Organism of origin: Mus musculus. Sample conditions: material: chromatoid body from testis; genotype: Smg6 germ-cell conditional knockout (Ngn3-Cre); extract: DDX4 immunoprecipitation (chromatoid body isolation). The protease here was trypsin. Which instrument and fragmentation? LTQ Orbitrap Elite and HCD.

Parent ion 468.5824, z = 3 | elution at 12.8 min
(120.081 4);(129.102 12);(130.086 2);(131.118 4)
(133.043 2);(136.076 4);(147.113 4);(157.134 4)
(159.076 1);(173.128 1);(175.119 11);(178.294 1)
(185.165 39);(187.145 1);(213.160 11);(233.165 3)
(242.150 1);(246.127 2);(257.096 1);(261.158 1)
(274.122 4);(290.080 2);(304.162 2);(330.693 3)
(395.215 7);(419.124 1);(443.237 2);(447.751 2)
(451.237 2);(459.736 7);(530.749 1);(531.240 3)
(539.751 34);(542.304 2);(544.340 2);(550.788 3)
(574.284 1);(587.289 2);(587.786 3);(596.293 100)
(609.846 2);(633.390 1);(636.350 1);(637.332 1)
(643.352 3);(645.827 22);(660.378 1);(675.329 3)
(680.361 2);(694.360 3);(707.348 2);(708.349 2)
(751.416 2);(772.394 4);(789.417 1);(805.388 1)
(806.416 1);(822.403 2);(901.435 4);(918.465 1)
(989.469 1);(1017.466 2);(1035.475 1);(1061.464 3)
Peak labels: 175.119 [y1], 304.162 [y2], 660.378 [y5], 330.693 [y5(2+)], 789.417 [y6], 395.215 [y6(2+)], 918.465 [y7], 459.736 [y7(2+)], 539.751 [y8(2+)], 596.293 [y9(2+)], 645.827 [y10(2+)], 213.160 [b2], 550.788 [b9(2+)], 443.237 [y3-NH3], 542.304 [y4-NH3], 643.352 [y5-NH3], 772.394 [y6-NH3], 901.435 [y7-NH3], 1061.464 [y8-NH3], 530.749 [y8-H2O(2+)], 531.240 [y8-NH3(2+)], 587.289 [y9-H2O(2+)], 587.786 [y9-NH3(2+)], 185.165 [a2], 246.127 [int LC(+57.02)-CO], 274.122 [int LC(+57.02)], 290.080 [int C(+57.02)E], 419.124 [int C(+57.02)EE], 133.043 [C(cam) immonium]
Candidate: LVLC(+57.02)EETVRER
Confidence: 0.99
Theoretical neutral mass: 1402.7238 Da; Precursor error: +1.1 ppm; Bond coverage: 8 of 10; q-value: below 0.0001; Protein match: Centrosomal protein of 72 kDa (Cep72, Q9D3R3)